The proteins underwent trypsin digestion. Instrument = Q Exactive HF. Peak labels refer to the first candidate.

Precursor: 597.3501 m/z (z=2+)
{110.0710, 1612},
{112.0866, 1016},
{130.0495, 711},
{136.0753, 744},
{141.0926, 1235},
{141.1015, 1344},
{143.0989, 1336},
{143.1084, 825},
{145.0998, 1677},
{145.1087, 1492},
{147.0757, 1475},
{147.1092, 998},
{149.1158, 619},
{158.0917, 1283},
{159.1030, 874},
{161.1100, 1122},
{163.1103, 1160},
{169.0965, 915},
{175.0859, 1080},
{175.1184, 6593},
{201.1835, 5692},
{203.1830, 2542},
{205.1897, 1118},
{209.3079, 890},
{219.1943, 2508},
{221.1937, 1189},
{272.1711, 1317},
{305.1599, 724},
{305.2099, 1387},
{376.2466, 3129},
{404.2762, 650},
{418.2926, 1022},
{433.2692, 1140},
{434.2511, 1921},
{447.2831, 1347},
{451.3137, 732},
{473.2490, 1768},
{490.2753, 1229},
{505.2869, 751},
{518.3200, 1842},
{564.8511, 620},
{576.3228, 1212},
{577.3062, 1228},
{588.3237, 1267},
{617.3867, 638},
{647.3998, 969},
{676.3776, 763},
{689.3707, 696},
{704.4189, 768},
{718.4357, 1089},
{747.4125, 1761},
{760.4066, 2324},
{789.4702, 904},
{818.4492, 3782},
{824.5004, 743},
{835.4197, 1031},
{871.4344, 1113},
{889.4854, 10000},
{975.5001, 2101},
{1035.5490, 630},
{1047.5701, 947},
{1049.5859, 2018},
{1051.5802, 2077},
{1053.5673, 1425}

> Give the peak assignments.
ion	m/z
imm R-NH3	112.0866
y1-NH3	158.0917
y1	175.1184
y2-NH3	305.1599
whole tag	305.2099
b1	376.2466
b2	447.2831
y4-NH3	473.2490
y4	490.2753
b3	518.3200
y5	577.3062
b4	617.3867
y6	676.3776
b5	704.4189
y7	747.4125
y8	818.4492

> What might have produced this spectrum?
(itraq8)-AAAVSPAFR
Estimated probability: 99%

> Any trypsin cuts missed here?
None were missed.

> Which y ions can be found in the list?
y1, y4, y5, y6, y7 and y8.